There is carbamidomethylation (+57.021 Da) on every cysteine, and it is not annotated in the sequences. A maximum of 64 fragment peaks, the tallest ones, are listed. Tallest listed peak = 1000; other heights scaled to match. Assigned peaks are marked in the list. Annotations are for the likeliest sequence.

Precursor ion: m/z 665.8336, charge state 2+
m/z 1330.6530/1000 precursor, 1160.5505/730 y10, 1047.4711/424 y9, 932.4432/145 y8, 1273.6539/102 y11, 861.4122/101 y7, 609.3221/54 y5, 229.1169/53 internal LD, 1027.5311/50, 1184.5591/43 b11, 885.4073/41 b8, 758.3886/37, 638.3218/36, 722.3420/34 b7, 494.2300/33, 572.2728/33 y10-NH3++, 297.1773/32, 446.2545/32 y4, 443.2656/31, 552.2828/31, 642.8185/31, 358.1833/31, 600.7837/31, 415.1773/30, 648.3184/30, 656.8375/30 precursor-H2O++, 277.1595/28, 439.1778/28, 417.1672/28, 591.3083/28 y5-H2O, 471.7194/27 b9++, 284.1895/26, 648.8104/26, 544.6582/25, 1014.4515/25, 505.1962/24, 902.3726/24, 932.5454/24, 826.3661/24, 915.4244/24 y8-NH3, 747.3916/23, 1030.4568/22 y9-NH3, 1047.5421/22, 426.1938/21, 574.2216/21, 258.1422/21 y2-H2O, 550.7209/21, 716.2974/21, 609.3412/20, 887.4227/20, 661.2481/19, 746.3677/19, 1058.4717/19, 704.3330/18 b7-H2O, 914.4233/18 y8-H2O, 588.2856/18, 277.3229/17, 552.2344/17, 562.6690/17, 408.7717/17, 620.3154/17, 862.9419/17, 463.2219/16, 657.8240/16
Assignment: GILDADHYGLEK - confident
Formula: C59H91N15O20 | Monoisotopic mass: 1329.6565 Da | Mass error: -2.9 ppm | From protein: Lon protease (lon, B8GX12) | Precursor neutral mass: 1329.653 Da | Termini: one end was not made by the enzyme

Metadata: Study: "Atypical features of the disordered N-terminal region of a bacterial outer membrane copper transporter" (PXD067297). Organism: Caulobacter vibrioides NA1000. Recorded for this sample: strain: NA1000; medium: PYE. The proteins underwent trypsin digestion. Run on timsTOF Pro.